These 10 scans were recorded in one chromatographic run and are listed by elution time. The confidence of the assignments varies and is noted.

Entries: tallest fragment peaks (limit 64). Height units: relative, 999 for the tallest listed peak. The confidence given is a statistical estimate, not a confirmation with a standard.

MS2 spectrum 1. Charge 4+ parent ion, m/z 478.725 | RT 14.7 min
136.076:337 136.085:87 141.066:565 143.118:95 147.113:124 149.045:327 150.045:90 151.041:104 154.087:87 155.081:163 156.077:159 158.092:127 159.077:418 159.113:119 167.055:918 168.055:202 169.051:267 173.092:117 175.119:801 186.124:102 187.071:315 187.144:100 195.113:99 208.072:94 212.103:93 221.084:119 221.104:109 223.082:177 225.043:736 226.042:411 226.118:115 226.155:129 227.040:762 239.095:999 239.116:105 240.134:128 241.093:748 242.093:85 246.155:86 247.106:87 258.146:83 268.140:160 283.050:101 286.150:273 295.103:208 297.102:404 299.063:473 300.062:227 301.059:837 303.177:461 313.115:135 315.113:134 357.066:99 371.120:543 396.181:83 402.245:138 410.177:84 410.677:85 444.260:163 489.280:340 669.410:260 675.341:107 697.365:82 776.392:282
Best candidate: GESN[Deamidated]HASTHTLTGESVQR (confidence 0.90)
Peak identities: y1+ at 175.119, b4-H2O+ at 371.120, y2+ at 303.177, a2+ at 159.077, y4+ at 489.280, b2+ at 187.071, y7+ at 776.392, y2-NH3+ at 286.150, y3+ at 402.245, y1-NH3+ at 158.092, y6+ at 675.341

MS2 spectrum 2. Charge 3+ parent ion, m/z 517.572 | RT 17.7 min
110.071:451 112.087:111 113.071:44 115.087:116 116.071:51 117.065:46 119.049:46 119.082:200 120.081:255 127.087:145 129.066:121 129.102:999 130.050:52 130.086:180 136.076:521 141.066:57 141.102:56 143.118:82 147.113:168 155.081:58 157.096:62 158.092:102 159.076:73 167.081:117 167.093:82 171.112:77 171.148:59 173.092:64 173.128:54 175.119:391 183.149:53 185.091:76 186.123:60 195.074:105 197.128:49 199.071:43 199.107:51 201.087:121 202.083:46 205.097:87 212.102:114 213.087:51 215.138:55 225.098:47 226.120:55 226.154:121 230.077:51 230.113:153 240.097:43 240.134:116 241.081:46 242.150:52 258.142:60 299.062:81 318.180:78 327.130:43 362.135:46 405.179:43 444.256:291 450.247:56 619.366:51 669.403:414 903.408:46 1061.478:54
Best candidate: TQYPSAGSH[Carbamidomethyl]DQFR (confidence 0.30) or TQYPSAGSHD[Carbamidomethyl]QFR (confidence 0.05)
The fragments leave the site open.
Peak identities (best match): immonium Y at 136.076, immonium H at 110.071, y1+ at 175.119, immonium F at 120.081, b2+ at 230.113, b2-H2O+ at 212.102, immonium R-NH3 at 112.087, y1-NH3+ at 158.092, y3+ at 450.247, y9+ at 1061.478, b2-NH3+ at 213.087, y7+ at 903.408

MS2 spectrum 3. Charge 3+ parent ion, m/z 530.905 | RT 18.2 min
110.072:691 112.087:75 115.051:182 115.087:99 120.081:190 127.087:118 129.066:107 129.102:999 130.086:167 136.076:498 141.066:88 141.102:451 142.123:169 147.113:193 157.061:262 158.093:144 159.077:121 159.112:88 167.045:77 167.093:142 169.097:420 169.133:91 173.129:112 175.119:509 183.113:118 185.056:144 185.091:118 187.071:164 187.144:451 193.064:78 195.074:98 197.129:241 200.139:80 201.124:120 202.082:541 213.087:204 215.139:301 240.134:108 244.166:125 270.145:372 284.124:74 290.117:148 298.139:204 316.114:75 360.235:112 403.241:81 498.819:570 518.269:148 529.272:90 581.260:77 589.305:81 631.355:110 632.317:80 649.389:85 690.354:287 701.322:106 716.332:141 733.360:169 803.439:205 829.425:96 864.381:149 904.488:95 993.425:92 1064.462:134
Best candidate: SNLDPAEYGDH[Carbamidomethyl]TSK (confidence 0.70)
Peak identities: y1-H2O+ at 129.102, immonium H at 110.072, b2+ at 202.082, immonium Y at 136.076, b3-NH3+ at 298.139, y1+ at 147.113, y1-NH3+ at 130.086, y7+ at 864.381, b2-NH3+ at 185.056, y9+ at 1064.462, y6+ at 701.322, y8+ at 993.425, y4+ at 529.272, y10++ at 581.260, int DPA at 284.124

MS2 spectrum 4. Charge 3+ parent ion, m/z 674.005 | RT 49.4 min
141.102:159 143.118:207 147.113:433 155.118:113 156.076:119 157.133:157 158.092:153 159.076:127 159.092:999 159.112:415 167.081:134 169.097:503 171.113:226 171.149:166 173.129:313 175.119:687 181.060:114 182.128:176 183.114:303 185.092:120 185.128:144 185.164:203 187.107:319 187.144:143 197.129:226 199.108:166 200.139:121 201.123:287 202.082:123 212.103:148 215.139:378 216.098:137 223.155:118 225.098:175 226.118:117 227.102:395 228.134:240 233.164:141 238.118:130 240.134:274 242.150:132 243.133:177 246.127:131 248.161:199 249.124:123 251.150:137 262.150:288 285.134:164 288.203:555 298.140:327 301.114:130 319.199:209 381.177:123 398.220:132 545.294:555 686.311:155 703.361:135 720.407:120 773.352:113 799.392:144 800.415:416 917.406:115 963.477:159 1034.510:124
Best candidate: VSAC[Carbamidomethyl]GLFHIAYPSAPEATK picked at isotope +1 (confidence 0.99)
Peak identities: y5+ at 545.294, b2-H2O+ at 169.097, y1+ at 147.113, y8+ at 800.415, a2+ at 159.112, int APE at 298.140, b2+ at 187.107, b3-H2O+ at 240.134, y3+ at 319.199, y2+ at 248.161, y9+ at 963.477, y7+ at 703.361, int LFH at 398.220, y10+ at 1034.510

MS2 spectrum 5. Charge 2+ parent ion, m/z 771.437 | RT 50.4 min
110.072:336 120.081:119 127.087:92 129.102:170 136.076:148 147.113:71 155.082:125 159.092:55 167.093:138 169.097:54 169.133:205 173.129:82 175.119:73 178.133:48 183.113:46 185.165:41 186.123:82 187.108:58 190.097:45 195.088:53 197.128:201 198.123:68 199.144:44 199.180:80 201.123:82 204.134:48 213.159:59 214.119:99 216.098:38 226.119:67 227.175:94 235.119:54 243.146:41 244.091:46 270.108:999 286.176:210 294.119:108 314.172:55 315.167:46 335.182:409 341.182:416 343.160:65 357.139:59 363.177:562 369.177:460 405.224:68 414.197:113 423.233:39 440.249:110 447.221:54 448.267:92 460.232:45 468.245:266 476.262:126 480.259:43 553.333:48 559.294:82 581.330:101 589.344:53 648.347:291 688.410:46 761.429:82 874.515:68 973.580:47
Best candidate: LSPGDVVIIPAGHPVA (confidence 0.95)
Peak identities: immonium H at 110.072, y7+ at 648.347, y3+ at 286.176, y8+ at 761.429, b2+ at 201.123, a2+ at 173.129, y4-H2O+ at 405.224, y9+ at 874.515, y10+ at 973.580, b2-H2O+ at 183.113, y5+ at 480.259, y4+ at 423.233

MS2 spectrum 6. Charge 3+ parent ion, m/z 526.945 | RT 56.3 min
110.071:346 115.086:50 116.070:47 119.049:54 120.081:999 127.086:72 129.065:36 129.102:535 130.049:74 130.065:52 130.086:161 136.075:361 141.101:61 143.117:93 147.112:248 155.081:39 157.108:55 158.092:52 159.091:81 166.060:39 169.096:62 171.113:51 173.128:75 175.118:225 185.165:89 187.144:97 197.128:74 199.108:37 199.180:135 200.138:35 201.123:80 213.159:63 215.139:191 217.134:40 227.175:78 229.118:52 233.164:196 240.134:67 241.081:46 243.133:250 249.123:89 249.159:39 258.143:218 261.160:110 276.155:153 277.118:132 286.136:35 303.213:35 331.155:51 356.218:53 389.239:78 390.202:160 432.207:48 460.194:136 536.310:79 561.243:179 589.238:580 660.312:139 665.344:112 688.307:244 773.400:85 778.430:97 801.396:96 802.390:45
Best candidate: RC[Propionamide]EEVLLEFIEK (confidence 0.75)
Peak identities: immonium F at 120.081, b4+ at 589.238, y1-H2O+ at 129.102, y1+ at 147.112, b5+ at 688.307, y2-H2O+ at 258.143, a4+ at 561.243, y1-NH3+ at 130.086, int LEF at 390.202, y2+ at 276.155, a5+ at 660.312, b3+ at 460.194, y5+ at 665.344, y6+ at 778.430, b6+ at 801.396, a6+ at 773.400, y4+ at 536.310, y3+ at 389.239, int LLE at 356.218, b2+ at 331.155, a3+ at 432.207

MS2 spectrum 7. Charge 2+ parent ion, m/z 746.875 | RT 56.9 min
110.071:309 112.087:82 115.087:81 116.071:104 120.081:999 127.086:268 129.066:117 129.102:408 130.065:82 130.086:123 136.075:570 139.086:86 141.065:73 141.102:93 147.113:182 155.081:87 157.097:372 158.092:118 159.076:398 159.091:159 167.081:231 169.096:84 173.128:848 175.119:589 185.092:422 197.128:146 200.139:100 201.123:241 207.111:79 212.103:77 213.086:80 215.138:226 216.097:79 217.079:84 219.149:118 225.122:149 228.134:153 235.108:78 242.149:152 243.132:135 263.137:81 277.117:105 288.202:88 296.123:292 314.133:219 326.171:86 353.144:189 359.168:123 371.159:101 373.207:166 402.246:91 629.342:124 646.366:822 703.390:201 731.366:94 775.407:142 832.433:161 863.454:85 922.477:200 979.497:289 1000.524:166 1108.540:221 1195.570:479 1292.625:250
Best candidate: SLPSE[Carbamidomethyl]FEPFNLR (confidence 0.45) or SLPSEFE[Carbamidomethyl]PFNLR (confidence 0.30)
The fragments leave the site open.
Peak identities (best match): immonium F at 120.081, a2+ at 173.128, y5+ at 646.366, y1+ at 175.119, y9+ at 1195.570, y10+ at 1292.625, b2+ at 201.123, y8+ at 1108.540, y7+ at 922.477, y6+ at 775.407, y5-NH3+ at 629.342, int PFN at 359.168, y1-NH3+ at 158.092, y3+ at 402.246, y2+ at 288.202, immonium R-NH3 at 112.087

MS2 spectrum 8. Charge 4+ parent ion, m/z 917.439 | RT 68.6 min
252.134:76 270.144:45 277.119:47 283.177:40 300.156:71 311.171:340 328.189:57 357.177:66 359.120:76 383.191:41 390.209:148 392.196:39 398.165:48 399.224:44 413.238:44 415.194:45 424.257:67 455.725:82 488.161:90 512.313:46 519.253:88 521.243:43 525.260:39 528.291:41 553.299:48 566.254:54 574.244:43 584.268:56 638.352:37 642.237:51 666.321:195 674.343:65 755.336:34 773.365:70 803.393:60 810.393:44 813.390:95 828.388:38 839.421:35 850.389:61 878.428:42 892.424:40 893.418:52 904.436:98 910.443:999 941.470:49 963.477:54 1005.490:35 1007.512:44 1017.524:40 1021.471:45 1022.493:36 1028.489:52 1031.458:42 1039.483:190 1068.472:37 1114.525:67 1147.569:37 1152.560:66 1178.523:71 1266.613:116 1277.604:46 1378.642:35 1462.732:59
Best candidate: unidentified

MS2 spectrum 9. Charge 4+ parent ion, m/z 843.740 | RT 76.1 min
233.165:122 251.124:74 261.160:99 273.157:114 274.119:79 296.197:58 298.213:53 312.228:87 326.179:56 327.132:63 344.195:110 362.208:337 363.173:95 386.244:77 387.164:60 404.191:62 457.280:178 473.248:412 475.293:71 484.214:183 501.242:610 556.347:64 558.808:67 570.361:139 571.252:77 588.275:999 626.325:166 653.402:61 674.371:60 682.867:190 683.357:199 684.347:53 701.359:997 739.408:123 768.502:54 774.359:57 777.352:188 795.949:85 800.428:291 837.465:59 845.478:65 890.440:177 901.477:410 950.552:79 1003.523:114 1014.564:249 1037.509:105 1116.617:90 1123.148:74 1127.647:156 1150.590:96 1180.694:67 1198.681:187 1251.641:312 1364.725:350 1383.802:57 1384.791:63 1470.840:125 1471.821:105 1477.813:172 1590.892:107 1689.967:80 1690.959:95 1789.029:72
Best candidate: TIFLPQHIDADLILVVLSGKAILTVLSPNDR (confidence 0.99)
Peak identities: y5+ at 588.275, y6+ at 701.359, y4+ at 501.242, y8+ at 901.477, b12+ at 1364.725, b3+ at 362.208, b11+ at 1251.641, y7+ at 800.428, y9+ at 1014.564, b12++ at 682.867, y11+ at 1198.681, y4-NH3+ at 484.214, b4-H2O+ at 457.280, b13+ at 1477.813, b11++ at 626.325, y10+ at 1127.647, y14+ at 1470.840, b13++ at 739.408, int IF-CO at 233.165, int SGK at 273.157, b3-H2O+ at 344.195, b14+ at 1590.892, int IF at 261.160, b15+ iso1 at 1690.959, int LVV at 312.228, b14++ at 795.949, b15+ at 1689.967, b8+ at 950.552, y5-NH3+ at 571.252, int LSGK at 386.244, b21++ at 1123.148, y4++ at 251.124, b16+ at 1789.029, b4+ at 475.293, b15++ at 845.478, int PND at 327.132, y3+ at 404.191, y3-NH3+ at 387.164, b7+ at 837.465, y13+ at 1383.802, int AIL at 298.213

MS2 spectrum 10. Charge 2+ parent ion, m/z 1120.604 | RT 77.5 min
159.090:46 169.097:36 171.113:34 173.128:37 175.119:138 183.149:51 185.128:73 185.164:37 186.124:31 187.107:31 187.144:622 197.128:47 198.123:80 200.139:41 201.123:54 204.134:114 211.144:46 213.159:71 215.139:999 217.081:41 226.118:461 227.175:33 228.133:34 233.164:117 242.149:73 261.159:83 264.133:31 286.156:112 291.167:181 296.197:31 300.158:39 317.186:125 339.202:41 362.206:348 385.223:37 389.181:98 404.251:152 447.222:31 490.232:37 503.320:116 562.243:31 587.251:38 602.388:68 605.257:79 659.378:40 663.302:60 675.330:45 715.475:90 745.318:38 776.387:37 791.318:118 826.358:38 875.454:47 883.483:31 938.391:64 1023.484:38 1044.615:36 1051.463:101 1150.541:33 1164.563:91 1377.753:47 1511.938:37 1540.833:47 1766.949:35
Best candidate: TLFLPQYTDADFILVVLSGK (confidence 0.85) or TLFLPQC[Carbamidomethyl]TDADFILVVLSGK picked at isotope +3 (confidence 0.05)
Different peptides fit this precursor.
Peak identities (best match): b2+ at 215.139, a2+ at 187.144, int PQ at 226.118, b3+ at 362.206, y3+ at 291.167, y4+ at 404.251, int LF-CO at 233.164, y5+ at 503.320, y2+ at 204.134, int PQY at 389.181, y7+ at 715.475, int LF at 261.159, int PQ-CO at 198.123, int PQYTD at 605.257, int LV at 213.159, y6+ at 602.388, int LS at 201.123, int LP-CO at 183.149, y13+ at 1377.753, y14+ at 1540.833, b2-H2O+ at 197.128, int LP at 211.144, int LPQ at 339.202, int TD at 217.081, int PQYT at 490.232, int LS-CO at 173.128, int LV-CO at 185.164, int IL at 227.175, int ADFI at 447.222, y16++ at 883.483, y2-H2O+ at 186.124, y2-NH3+ at 187.107

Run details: Digestion: trypsin. Ions fragmented via HCD.